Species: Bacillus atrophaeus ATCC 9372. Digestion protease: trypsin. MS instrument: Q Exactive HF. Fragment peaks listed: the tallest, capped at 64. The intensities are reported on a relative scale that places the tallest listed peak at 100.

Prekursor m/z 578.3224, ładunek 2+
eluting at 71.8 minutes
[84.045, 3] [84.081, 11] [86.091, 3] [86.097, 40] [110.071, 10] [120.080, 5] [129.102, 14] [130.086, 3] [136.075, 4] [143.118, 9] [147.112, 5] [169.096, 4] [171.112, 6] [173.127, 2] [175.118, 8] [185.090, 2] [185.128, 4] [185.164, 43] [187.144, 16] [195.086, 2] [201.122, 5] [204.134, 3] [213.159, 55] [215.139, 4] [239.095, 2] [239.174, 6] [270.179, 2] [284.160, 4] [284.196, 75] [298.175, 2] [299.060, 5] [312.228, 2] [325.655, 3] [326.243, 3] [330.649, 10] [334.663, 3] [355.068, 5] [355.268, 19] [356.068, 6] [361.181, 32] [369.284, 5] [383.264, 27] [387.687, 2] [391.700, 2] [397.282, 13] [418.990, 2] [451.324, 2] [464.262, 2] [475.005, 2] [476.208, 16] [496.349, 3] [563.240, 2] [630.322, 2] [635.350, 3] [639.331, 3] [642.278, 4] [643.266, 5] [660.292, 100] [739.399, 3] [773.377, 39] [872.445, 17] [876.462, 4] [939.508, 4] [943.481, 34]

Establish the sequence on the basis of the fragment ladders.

The precursor ion at m/z 578.3224 carries charge 2+, so its neutral mass is 1154.630 Da.

y series, read from the C-terminus, beginning at water plus a proton (19.018):
y1 175.118: +156.100 = R
y? 361.181: +186.063 = a gap consistent with W, or A + D, or E + G
y? 476.208: +115.027 = possibly D
y? 563.240: +87.032 = S
y? 660.292: +97.052 = P
y? 773.377: +113.085 = L/I
y? 872.445: +99.068 = V
y? 943.481: +71.036 = A
Step from the final y ion to the whole peptide (MH+): 212.16 = a gap consistent with L/I + V

With a proton (1.007) as the starting point, the b ladder from the N-terminus reads:
b2 213.159: +212.152 = a gap consistent with L/I + V
b3 284.196: +71.037 = A
b4 383.264: +99.068 = V
b5 496.349: +113.085 = L/I

So far the sequence reads (212.152 Da)AVLPS(115.027 Da)(186.063 Da)R, with masses in place of the unread parts. Leu and Ile weigh the same, so both are written L.

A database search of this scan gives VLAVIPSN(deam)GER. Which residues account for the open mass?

- VL: calculated 212.152, observed 212.152
- N(deam): calculated 115.027, observed 115.027
- GE: calculated 186.064, observed 186.063
The peptide's calculated mass is 1154.630 Da.

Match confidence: very high
Assigned peaks: {"175.118": "y1", "361.181": "y3", "476.208": "y4", "563.240": "y5", "660.292": "y6", "330.649": "y6^2+", "773.377": "y7", "872.445": "y8", "943.481": "y9", "213.159": "b2", "284.196": "b3", "383.264": "b4", "496.349": "b5", "642.278": "y6-H2O", "643.266": "y6-NH3", "185.164": "a2", "355.268": "a4", "143.118": "int. AV-CO", "171.112": "int. AV", "185.090": "int. PS", "185.128": "int. LA", "298.175": "int. IPS", "397.282": "int. LAVI", "84.045": "imm(E-H2O)", "86.097": "imm(L/I)"}